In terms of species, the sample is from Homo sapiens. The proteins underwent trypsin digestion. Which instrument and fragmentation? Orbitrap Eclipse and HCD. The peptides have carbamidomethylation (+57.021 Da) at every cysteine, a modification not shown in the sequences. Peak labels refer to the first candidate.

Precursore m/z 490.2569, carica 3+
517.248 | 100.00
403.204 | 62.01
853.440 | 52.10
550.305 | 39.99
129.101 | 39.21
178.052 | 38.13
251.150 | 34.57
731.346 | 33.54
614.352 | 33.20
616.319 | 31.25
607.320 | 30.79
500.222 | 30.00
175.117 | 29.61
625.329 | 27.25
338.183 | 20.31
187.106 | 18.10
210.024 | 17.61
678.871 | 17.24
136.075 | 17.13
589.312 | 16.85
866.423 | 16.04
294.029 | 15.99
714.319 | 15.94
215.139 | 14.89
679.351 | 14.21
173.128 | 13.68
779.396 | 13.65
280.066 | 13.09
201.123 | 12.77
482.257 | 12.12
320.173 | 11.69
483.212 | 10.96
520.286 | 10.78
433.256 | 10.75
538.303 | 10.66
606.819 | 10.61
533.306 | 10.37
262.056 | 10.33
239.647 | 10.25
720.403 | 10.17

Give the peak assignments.
175.12 y1 +R
403.20 y4 +GGN
517.25 y5 +N
616.32 y6 +V
731.35 y7 +D
251.15 b2 +LH
338.18 b3 +S
538.30 b5 +IS
625.33 b6 +S
853.44 b8 +ID
500.22 y5-NH3
714.32 y7-NH3
320.17 b3-H2O
433.26 b4-H2O
520.29 b5-H2O
607.32 b6-H2O
720.40 b7-H2O
173.13 internal SI-CO
201.12 internal SI

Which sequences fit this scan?
LHSISSIDVNGGNR
Match confidence: 0.99
Also possible: none in contention